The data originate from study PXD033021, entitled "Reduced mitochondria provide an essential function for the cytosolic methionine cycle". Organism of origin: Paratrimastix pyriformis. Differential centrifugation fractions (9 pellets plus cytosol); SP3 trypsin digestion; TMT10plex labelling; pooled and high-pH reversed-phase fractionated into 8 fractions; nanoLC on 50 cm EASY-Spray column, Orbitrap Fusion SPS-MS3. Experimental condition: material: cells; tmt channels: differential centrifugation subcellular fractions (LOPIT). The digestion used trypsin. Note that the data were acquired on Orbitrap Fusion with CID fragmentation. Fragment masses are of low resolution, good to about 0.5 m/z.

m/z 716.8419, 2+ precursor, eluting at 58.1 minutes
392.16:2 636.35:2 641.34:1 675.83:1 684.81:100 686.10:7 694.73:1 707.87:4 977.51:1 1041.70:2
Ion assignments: 392.16 y3, 707.87 precursor-H2O^2+
Rank 1: [+229.1629]-GLTYM[+15.9949]TEGC[+57.0215]R, toss-up